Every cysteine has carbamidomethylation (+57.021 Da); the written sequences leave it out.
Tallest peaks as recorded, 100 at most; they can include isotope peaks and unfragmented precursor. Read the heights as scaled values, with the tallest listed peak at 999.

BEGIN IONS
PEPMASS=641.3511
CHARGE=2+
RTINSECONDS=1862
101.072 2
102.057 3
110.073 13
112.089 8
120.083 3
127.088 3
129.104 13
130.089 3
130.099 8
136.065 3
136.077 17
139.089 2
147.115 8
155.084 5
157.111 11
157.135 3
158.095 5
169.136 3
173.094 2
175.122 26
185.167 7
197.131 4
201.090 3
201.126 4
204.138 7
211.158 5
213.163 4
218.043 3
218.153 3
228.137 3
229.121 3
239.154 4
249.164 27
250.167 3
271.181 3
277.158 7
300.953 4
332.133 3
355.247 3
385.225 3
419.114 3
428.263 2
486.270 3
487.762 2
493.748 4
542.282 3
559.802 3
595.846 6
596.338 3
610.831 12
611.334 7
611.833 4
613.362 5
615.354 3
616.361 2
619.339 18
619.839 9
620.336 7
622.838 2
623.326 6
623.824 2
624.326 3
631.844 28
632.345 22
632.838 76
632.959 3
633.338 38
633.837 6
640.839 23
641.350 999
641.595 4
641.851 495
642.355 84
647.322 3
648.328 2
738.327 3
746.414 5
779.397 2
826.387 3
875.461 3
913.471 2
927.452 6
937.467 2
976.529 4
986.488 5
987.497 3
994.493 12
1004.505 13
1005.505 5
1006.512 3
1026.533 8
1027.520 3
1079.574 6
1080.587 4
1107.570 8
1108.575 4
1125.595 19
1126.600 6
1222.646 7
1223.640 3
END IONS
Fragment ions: 112.089 [R-NH3 immonium], 136.077 [Y immonium], 157.111 [y1-H2O], 158.095 [y1-NH3], 175.122 [y1], 228.137 [internal GGI], 239.154 [b2-NH3], 271.181 [y2-NH3], 355.247 [b3], 385.225 [y4-NH3], 486.270 [y5-NH3], 632.838 [precursor-NH3(2+)], 633.338 [precursor-NH3(2+) isotope], 633.837 [precursor-NH3(2+) 2nd isotope], 641.350 [precursor(2+)], 641.851 [precursor(2+) isotope], 642.355 [precursor(2+) 2nd isotope], 779.397 [b6], 826.387 [y7], 927.452 [y8], 937.467 [b8], 994.493 [b9], 1026.533 [y9], 1079.574 [a10], 1080.587 [a10 isotope], 1107.570 [b10], 1108.575 [b10 isotope], 1125.595 [y10], 1126.600 [y10 isotope]
Top hit: RVVTYCTGGIR (prob. 99%)
Modifications: only the fixed ones; Elemental formula: C54H92N18O16S; Precursor error: +16.9 ppm; Intensity explained: 82%; Precursor neutral mass: 1280.688 Da; Residues whose order the peaks leave open: Y5-C6, T7-G8

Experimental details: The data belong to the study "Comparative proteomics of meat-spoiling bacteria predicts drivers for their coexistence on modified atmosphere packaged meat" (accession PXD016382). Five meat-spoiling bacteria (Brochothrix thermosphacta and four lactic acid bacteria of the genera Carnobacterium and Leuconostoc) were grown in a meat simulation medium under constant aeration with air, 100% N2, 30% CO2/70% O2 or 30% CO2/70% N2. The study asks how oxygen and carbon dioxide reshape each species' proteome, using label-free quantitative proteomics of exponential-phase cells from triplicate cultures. Conditions of this sample: material: bacterial cells; medium: meat simulation medium; time: exponential growth phase. Enzyme used for proteolysis: trypsin. Fragment spectra were generated by HCD and measured on Q Exactive HF-X.